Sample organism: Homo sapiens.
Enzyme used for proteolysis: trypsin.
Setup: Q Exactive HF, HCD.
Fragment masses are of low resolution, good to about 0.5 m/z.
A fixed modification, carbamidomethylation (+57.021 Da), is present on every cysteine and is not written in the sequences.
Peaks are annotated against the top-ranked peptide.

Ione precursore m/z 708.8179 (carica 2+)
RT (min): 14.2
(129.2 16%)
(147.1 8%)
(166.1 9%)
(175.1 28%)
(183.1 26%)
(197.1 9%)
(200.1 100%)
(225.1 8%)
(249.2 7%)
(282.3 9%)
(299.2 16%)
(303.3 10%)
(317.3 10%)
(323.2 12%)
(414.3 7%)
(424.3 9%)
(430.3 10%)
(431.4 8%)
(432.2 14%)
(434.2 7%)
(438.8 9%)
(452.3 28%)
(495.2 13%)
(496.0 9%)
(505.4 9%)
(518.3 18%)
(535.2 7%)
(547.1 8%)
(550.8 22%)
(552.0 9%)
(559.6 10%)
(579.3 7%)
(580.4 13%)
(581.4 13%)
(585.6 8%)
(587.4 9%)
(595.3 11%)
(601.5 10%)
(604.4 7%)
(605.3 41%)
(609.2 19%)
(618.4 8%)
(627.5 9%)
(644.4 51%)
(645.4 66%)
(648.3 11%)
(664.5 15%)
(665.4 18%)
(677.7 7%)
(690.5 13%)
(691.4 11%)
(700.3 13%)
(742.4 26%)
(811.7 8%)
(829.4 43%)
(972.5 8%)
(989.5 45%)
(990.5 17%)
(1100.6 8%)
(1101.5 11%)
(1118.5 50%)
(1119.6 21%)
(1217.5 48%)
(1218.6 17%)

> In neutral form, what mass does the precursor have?
(m/z − 1.00728) × 2 = 1415.621 Da.

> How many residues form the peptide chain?
A total of 12 residues.

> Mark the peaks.
175.1 is y1 | 303.3 is y2 | 518.3 is y4 | 605.3 is y5 | 742.4 is y6 | 829.4 is y7 | 989.5 is y8 | 495.2 is y8^2 | 1118.5 is y9 | 1217.5 is y10 | 609.2 is y10^2 | 200.1 is b2 | 299.2 is b3 | 414.3 is y3-17 | 972.5 is y8-17 | 1101.5 is y9-17 | 183.1 is b2-17 | 282.3 is b3-17 | 990.5 is y8 M+1 | 1119.6 is y9 M+1 | 1218.6 is y10 M+1

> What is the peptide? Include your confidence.
1) AQVECSHSSQQR, 99%